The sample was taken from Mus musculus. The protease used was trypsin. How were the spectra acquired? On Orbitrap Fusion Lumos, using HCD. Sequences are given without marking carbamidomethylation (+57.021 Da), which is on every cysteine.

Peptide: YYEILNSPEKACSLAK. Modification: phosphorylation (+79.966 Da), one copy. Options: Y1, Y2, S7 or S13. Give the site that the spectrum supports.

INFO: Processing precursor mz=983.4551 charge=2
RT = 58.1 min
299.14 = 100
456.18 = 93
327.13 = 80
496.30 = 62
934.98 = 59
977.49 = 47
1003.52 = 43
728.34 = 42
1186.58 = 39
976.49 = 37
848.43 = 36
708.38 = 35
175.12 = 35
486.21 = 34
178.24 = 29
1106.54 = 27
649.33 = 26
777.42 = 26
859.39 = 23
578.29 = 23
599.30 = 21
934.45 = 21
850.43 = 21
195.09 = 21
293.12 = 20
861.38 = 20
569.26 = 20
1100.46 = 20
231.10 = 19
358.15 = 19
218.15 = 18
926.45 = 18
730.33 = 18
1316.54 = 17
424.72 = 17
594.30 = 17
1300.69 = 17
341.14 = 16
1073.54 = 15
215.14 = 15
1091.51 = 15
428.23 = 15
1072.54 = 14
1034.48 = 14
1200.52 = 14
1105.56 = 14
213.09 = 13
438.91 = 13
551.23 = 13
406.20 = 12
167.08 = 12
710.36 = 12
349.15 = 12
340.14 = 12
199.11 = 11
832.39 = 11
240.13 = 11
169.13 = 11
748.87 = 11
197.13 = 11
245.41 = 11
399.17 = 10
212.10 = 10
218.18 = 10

A fit to b2 at 327.13, b3 at 456.18 and b4 at 569.26 is obtained with S7 and not with Y2. A modification at S7 accounts for b2 at 327.13, b3 at 456.18 and b4 at 569.26, whereas one at Y1 does not. Fits S7, not S13: y6 at 649.33, y7 at 777.42 and y9 at 1003.52. The site turns out to be S7: YYEILNS(+79.97)PEKACSLAK.

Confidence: 0.99
Fragment ions: 218.15 = y2, 299.14 = a2, 327.13 = b2, 456.18 = b3, 569.26 = b4, 578.29 = y5, 649.33 = y6, 777.42 = y7, 934.45 = parent-H3PO4++, 1003.52 = y9, 1072.54 = y10-H3PO4, 1073.54 = y10-H3PO4 isotope, 1091.51 = b9-H3PO4, 1186.58 = y11-H3PO4